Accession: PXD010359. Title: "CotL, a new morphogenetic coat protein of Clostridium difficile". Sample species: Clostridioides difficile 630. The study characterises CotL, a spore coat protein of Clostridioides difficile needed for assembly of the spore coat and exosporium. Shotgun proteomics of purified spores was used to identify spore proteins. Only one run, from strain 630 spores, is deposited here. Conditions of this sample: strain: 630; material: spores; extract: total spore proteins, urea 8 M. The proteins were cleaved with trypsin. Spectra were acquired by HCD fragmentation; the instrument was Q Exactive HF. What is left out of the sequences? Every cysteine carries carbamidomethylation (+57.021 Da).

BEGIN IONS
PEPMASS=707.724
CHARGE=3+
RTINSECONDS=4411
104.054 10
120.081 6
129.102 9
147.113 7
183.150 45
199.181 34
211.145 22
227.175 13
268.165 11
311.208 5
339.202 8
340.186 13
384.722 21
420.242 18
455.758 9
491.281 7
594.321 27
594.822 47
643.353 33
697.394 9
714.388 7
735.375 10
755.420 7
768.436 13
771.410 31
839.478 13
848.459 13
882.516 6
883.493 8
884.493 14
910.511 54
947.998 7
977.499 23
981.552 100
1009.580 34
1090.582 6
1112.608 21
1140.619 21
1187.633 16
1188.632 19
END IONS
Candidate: RLIEANAAAVMPLGAPIGSNR
How sure: confident, 99%
Matched intensity: 68%
Protein match: Thiazole synthase (thiG, Q186R1)
Taxon: Clostridioides difficile
Order not shown by the fragments: R1-N6, P16-R21
Peak labels:
  981.55 y(10)
  910.51 b(9)
  183.15 int(PL-CO)
  1009.58 b(10)
  199.18 int(LI-CO)
  643.35 y(6)
  771.41 y(8)
  211.15 int(PL)
  384.72 b(7)^2
  1140.62 b(11)
  420.24 b(8)^2
  884.49 y(9)
  227.18 int(LI)
  768.44 b(7)
  839.48 b(8)
  268.17 int(PLG)
  104.05 imm M
  455.76 b(9)^2
  697.39 b(6)
  339.20 int(PLGA)
  714.39 y(7)
  491.28 y(10)^2
  882.52 a(9)